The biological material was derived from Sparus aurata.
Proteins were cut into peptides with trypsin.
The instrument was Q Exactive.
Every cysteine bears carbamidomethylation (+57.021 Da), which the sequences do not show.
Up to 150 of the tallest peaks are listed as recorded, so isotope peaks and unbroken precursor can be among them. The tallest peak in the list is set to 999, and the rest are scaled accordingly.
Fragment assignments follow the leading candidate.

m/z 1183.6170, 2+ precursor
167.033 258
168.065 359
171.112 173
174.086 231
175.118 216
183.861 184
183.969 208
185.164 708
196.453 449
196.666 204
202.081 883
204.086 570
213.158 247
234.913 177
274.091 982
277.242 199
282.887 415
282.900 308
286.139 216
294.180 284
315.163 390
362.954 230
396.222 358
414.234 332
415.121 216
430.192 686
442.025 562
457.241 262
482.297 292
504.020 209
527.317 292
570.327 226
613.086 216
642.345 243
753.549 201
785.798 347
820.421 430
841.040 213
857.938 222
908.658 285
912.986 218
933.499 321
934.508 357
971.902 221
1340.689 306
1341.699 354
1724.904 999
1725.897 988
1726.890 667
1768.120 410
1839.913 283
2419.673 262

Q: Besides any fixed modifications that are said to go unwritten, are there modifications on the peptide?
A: No reportable modification.

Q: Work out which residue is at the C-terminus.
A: Residue: lysine (K).

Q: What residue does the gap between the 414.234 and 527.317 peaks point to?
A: The spacing of 113.083 matches leucine or isoleucine (L/I), whose residue mass is 113.084.

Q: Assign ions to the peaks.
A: 294.180 is y2, 457.241 is y3, 570.327 is y4, 820.421 is y6, 933.499 is y7, 1340.689 is y10, 1724.904 is y14, 1839.913 is y15, 213.158 is b2, 414.234 is b4, 527.317 is b5, 642.345 is b6, 396.222 is b4-H2O, 185.164 is a2, 286.139 is int. PST, 315.163 is int. SNL, 430.192 is int. SNLD, 934.508 is y7 M+1, 1341.699 is y10 M+1, 1725.897 is y14 M+1, 1726.890 is y14 M+2

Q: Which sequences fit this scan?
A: LVSNLDPSTVMYLISYIYFK
Estimated confidence: secure
Also possible: none close